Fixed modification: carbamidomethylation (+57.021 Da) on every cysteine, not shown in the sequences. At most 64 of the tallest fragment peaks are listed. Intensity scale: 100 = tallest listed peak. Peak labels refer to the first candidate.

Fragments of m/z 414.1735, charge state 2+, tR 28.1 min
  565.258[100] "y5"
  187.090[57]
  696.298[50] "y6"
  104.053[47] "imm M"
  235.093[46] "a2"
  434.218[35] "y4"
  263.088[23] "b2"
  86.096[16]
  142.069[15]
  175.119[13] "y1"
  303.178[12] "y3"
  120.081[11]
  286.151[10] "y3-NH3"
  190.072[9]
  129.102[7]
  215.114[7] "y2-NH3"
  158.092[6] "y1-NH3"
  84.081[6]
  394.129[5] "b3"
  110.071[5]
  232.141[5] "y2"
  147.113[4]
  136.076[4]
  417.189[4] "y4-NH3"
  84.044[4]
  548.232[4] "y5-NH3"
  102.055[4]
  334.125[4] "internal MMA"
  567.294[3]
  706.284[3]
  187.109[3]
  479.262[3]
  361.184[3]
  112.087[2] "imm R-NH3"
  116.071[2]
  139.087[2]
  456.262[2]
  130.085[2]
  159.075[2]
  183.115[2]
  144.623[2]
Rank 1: MMMMAGR
Match probability: 99%
Alternative assignments: none found
Calculated mass: 826.3322 Da
Mass error: +0.3 ppm
Cleavages seen: 6 of 6
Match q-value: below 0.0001
Protein: ADP/ATP translocase (TGME49_249900, A0A125YLS6)
Residues: 255-261

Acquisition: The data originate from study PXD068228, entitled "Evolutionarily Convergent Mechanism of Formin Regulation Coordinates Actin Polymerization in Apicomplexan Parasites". The sample originates from Toxoplasma gondii ME49. Bead-bound proteins boiled in reducing buffer, partly separated on 12% Bis-Tris gel, Coomassie-stained, excised, reduced, alkylated, trypsin-digested in gel; 2 h C18 nanoLC on Orbitrap Eclipse, data-dependent HCD MS2. Experimental condition: strain: ME49; extract: in-gel tryptic digest. The peptides result from digestion with trypsin. Note that the instrument was Orbitrap Eclipse.